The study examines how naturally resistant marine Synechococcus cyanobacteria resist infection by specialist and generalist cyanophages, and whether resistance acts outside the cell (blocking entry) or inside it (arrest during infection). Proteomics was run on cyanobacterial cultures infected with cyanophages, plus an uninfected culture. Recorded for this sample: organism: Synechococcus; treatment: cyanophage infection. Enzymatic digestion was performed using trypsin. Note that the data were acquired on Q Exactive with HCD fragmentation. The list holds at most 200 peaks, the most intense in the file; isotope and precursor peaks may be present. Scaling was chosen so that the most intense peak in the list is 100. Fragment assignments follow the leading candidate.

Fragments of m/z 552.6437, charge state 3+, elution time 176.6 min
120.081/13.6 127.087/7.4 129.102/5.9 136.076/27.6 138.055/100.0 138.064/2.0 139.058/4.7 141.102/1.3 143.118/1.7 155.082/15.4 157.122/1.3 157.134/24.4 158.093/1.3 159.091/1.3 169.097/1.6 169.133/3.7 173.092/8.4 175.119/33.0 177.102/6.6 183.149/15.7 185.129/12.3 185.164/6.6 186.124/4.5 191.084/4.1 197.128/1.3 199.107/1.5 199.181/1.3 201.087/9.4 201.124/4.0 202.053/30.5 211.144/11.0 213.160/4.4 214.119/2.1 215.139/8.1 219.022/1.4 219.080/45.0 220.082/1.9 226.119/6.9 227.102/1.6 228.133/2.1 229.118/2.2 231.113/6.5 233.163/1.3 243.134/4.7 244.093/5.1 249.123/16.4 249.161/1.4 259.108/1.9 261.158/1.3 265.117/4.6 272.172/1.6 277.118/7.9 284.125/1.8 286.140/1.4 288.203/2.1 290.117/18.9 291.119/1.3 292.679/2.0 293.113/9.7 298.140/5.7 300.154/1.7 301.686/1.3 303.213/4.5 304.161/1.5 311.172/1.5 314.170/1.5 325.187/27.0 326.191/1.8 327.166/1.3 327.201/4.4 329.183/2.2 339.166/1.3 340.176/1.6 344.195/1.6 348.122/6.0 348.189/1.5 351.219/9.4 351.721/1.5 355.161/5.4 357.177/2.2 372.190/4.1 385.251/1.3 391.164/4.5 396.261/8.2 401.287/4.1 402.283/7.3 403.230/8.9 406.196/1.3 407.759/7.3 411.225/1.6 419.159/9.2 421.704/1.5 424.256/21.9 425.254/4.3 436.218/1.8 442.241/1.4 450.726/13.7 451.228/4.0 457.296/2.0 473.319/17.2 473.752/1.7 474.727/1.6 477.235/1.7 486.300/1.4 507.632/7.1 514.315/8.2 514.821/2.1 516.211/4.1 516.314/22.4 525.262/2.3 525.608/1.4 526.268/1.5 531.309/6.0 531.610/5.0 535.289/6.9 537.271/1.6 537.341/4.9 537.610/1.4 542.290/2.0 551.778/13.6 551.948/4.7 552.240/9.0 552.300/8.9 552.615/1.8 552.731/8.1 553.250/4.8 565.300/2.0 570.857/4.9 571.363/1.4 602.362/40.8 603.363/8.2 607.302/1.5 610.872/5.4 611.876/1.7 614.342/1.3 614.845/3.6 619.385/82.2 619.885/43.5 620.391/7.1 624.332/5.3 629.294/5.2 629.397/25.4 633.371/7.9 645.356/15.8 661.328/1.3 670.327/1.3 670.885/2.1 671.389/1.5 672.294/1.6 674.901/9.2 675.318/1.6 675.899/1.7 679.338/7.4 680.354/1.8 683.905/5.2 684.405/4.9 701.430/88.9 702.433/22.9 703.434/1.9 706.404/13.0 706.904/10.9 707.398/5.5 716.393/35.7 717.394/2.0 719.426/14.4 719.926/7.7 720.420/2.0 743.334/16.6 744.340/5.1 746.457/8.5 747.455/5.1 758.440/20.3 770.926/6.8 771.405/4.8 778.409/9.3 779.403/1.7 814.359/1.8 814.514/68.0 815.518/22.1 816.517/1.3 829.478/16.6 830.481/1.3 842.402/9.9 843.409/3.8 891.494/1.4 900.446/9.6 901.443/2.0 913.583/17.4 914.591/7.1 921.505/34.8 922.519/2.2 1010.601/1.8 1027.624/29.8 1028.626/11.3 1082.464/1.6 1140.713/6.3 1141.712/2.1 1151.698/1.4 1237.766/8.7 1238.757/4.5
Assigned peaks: y1 +R (175.119), y2 +K (303.213), y3 +V (402.283), y4 +A (473.319), y5 +E (602.362), y5^2 (301.686), y6 +V (701.430), y6^2 (351.219), y7 +I (814.514), y7^2 (407.759), y8 +V (913.583), y8^2 (457.296), y9 +N (1027.624), y9^2 (514.315), y10 +L (1140.713), y10^2 (570.857), y11 +P (1237.766), y11^2 (619.385), y12^2 +E (683.905), y13^2 +A (719.426), b2 +AM[Oxidation] (219.080), b3 +A (290.117), b4 +E (419.159), b5 +P (516.211), b6 +L (629.294), b7 +N (743.334), b8 +V (842.402), y1-17 (158.093), y5-18^2 (292.679), y9-17 (1010.601), y11-17^2 (610.872), y12-18^2 (674.901), b2-64 (155.082), b3-64 (226.119), b4-64 (355.161), b6-64 (565.300), b7-64 (679.338), b8-64 (778.409), b9-64 (891.494), a2 (191.084), a4 (391.164), precursor-64^3 (531.309), internal AE-28 (173.092), internal PL-28 (183.149), internal VI-28 (185.164), internal NV-28 (186.124), internal EP-28 (199.107), internal AE (201.087), internal VE-28 (201.124), internal PL (211.144), internal VI (213.160), internal NV (214.119), internal EP (227.102), internal LN (228.133), internal VE (229.118), internal AEP (298.140), internal VEA (300.154), internal PLN (325.187), internal LNV (327.201), internal M[Oxidation]AE (348.122), internal AEPL (411.225), internal PLNV (424.256), internal PLNVI (537.341), b2 M+1 (220.082), b3 M+1 (291.119), internal PLN M+1 (326.191), y6^2 M+1 (351.721), y9^2 M+1 (514.821), y10^2 M+1 (571.363), y5 M+1 (603.363), y11^2 M+1 (619.885), y11^2 M+2 (620.391), y12^2 M+1 (684.405), y6 M+1 (702.433), y6 M+2 (703.434), y13^2 M+1 (719.926), b7 M+1 (744.340), y7 M+1 (815.518), y7 M+2 (816.517), b8 M+1 (843.409), y8 M+1 (914.591), y9 M+1 (1028.626), y10 M+1 (1141.712)
Possible peptides:
1. AM[Oxidation]AEPLNVIVEAVKR (confident)
PTMs: oxidation on M2; Molecular formula: C72H126N20O22S; Monoisotopic mass: 1654.9076 Da; Mass error: +1.0 ppm; Explained intensity: 55%; Precursor neutral mass: 1654.909 Da; Termini: one end was not made by the enzyme; Stretches of unproven order: A1-M2